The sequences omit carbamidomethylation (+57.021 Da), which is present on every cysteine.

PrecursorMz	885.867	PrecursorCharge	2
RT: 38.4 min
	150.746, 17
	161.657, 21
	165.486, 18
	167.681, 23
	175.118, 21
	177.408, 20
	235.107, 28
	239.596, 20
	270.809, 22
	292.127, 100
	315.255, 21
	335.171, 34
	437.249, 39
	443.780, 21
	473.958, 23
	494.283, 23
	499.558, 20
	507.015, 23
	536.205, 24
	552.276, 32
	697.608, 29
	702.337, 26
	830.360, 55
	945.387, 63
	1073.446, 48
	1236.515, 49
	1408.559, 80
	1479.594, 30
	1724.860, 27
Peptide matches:
* GAYAGDYQDYDDYVR	99%
Formula: C78H103N19O29
Theoretical neutral mass: 1769.7169 Da
Bond coverage: 9 of 14
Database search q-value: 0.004
Protein: MmpS3 protein (MSMEG_1932, A0QTR1)
Location: 41-55
Taxon: Mycolicibacterium smegmatis
Measured neutral mass: 1769.719 Da
Order not shown by the fragments: G1-Y3, G5-D6, Y10-D11, Y13-V14
What each peak is:
y1 175.118
y3 437.249
y4 552.276
y6 830.360
y7 945.387
y8 1073.446
y9 1236.515
y11 1408.559
y12 1479.594
b3 292.127
int(AY) 235.107

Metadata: The sample derives from Mycolicibacterium smegmatis. Recorded for this sample: material: cells; genotype: CarD-FLAG; treatment: anhydrotetracycline induction; dose: 1 ng/mL anhydrotetracycline; time: stationary phase (24 h); medium: Middlebrook 7H9 with 0.2% glycerol and 0.05% Tween 80; extract: anti-FLAG immunoprecipitation eluate. The enzyme used for digestion was trypsin. How were the spectra acquired? On Orbitrap Fusion Lumos, using HCD.